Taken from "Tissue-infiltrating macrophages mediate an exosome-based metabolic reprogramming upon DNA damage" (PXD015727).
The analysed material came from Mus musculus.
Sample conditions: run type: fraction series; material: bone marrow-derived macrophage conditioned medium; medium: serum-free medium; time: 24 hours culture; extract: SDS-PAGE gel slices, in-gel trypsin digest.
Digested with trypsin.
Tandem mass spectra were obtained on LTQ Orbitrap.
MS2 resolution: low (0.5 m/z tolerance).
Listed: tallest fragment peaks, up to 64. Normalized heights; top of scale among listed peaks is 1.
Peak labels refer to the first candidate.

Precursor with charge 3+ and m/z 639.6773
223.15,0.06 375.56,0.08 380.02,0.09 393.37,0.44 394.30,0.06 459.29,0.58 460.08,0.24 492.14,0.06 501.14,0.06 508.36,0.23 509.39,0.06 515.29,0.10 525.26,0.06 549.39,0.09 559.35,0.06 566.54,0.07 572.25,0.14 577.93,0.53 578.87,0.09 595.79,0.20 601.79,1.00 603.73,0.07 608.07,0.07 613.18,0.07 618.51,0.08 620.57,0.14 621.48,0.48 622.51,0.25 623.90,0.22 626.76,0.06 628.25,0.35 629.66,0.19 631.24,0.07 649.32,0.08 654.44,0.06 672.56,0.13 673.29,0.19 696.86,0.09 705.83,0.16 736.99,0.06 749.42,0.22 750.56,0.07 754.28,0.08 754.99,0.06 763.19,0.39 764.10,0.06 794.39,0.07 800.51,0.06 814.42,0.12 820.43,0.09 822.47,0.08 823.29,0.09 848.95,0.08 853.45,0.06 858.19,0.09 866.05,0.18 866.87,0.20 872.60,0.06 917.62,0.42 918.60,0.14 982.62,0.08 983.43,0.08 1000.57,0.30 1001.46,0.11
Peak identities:
y6	820.43
y7 +P	917.62
y7^2	459.29
y9^2 +LT	566.54
y12^2 +VLE	736.99
b9	1000.57
b10^2 +P	549.39
y7+i	918.60
b9+i	1001.46
Leading candidate: ESPMVLELTPQIIQYR
Est. probability: 90%
Modified residues: none | Elemental formula: C86H141N21O26S | Monoisotopic mass: 1916.0077 Da | Intensity explained: 18% | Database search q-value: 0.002 | Neutral mass: 1916.010 Da